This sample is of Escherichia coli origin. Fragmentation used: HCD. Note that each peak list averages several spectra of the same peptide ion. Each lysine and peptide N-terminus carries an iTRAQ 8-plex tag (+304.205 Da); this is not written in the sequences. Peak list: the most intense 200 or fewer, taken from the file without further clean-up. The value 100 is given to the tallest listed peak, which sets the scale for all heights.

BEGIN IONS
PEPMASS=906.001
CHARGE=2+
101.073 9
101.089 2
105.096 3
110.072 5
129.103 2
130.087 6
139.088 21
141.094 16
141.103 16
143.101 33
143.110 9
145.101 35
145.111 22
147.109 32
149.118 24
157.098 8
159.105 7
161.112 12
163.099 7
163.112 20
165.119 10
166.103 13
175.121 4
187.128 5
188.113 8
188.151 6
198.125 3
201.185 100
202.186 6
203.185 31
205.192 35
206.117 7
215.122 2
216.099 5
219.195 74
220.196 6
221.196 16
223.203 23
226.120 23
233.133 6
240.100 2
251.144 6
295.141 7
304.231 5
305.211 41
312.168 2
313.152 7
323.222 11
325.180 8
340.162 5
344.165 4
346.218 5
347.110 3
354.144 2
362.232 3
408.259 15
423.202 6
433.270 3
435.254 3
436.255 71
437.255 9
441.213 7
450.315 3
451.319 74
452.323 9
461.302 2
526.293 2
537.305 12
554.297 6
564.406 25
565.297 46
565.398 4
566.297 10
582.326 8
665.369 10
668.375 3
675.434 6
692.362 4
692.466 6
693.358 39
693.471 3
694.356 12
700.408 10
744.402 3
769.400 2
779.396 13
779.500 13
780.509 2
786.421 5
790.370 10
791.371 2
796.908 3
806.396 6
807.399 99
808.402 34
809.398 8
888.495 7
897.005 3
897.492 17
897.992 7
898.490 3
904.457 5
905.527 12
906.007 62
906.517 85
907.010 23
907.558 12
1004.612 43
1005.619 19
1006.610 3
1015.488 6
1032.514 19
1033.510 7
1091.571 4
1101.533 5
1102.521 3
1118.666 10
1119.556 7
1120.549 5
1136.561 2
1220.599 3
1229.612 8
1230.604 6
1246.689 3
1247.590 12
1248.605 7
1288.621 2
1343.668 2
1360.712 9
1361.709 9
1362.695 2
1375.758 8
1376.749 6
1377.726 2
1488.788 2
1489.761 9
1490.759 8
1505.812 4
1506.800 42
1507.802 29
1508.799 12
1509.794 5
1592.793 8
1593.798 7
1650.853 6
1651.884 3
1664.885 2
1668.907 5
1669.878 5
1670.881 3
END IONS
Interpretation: MEQNPQSQLK [99%]
PTMs: only the fixed ones | Residues the ladder does not order: P5-Q6
Interpreted peaks:
mz,ion
101.073,imm. Q
295.141,int. PQS-18
305.211,tag ion
313.152,int. PQS
340.162,int. QNP
408.259,a1
436.255,b1
437.255,b1 isotope
441.213,int. PQSQ
451.319,y1
452.323,y1 isotope
537.305,a2
554.297,int. PQSQL
564.406,y2
565.297,b2
566.297,b2 isotope
665.369,a3
675.434,y3-17
692.466,y3
693.358,b3
693.471,y3 isotope
694.356,b3 isotope
779.396,a4
779.500,y4
780.509,y4 isotope
790.370,b4-17
791.371,b4-17 isotope
807.399,b4
808.402,b4 isotope
809.398,b4 2nd isotope
897.005,prec-18^2+
897.492,prec-17^2+
897.992,prec-17^2+ isotope
898.490,prec-17^2+ 2nd isotope
906.007,prec^2+
906.517,prec^2+ isotope
907.010,prec^2+ 2nd isotope
1004.612,y6
1005.619,y6 isotope
1006.610,y6 2nd isotope
1015.488,b6-17
1032.514,b6
1033.510,b6 isotope
1101.533,b7-18
1102.521,b7-17
1118.666,y7
1119.556,b7
1120.549,b7 isotope
1229.612,b8-18
1230.604,b8-18 isotope
1246.689,y8
1247.590,b8
1248.605,b8 isotope
1343.668,b9-17
1360.712,b9
1361.709,b9 isotope
1362.695,b9 2nd isotope
1375.758,y9
1376.749,y9 isotope